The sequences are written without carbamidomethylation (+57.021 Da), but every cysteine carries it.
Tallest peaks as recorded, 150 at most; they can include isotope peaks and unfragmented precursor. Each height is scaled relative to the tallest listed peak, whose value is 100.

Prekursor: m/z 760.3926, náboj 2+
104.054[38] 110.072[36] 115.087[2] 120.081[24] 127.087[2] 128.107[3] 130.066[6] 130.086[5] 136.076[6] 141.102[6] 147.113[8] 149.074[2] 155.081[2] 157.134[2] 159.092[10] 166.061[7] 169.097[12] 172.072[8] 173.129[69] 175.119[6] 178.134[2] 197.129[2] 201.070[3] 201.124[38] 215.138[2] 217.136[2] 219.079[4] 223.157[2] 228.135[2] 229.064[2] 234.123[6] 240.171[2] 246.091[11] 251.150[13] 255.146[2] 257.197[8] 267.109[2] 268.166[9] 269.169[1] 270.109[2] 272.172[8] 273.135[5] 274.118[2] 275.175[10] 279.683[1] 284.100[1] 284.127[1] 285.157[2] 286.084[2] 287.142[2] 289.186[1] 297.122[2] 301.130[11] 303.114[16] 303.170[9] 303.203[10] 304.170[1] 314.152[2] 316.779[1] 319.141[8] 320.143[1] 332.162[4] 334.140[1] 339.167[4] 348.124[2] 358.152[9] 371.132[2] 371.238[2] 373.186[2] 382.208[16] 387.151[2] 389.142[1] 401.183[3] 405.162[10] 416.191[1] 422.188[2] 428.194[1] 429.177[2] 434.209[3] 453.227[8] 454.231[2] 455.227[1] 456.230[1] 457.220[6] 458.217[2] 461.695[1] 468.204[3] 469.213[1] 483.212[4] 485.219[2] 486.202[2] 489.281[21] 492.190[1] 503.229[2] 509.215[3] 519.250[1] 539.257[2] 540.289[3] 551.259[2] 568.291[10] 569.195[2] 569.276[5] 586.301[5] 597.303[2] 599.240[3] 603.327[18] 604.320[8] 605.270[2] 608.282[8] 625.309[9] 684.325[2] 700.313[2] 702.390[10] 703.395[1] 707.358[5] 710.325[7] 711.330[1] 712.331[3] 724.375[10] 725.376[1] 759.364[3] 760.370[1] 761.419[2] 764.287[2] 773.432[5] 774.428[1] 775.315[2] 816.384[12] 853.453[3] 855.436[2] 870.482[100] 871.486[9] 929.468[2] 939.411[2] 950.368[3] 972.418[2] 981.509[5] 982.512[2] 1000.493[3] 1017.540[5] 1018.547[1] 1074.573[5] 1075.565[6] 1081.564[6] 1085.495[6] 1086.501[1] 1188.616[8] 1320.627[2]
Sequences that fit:
  SLMNGFPAVNWGVK, probability 99%
Monoisotopic mass: 1518.7653 Da | Matched intensity: 61% | Observed mass: 1518.771 Da | Residues the ladder does not order: S1-L2, G12-V13
Fragment matches: y(1) 147.113; y(3) 303.203; y(4) 489.281; y(5) 603.327; y(6) 702.390; y(7) 773.432; y(8) 870.482; y(9) 1017.540; y(10) 1074.573; y(11) 1188.616; b(2) 201.124; b(3) 332.162; b(5) 503.229; y(1)-NH3 130.086; y(5)-NH3 586.301; y(8)-NH3 853.453; b(3)-H2O 314.152; b(4)-H2O 428.194; b(4)-NH3 429.177; b(5)-H2O 485.219; b(5)-NH3 486.202; a(2) 173.129; int(PA-CO) 141.102; int(PA) 169.097; int(NG) 172.072; int(MN) 246.091; int(PAV) 268.166; int(NW-CO) 273.135; int(AVN) 285.157; int(NW) 301.130; int(MNG) 303.114; int(NGF) 319.141; int(NWG) 358.152; int(GFPA) 373.186; int(PAVN) 382.208; int(NGFP) 416.191; int(VNWG) 457.220; int(PAVNW) 568.291; int(PAVNWG) 625.309; imm(M) 104.054; imm(F) 120.081; imm(W) 159.092; int(PAV) isotope 269.169; int(NGF) isotope 320.143; y(6) isotope 703.395; y(8) isotope 871.486; y(9) isotope 1018.547

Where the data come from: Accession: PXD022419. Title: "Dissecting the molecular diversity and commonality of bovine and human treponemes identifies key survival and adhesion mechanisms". Recorded for this sample: organism: Treponema pedis; material: cell pellet. Protease: trypsin. Recorded on Q Exactive.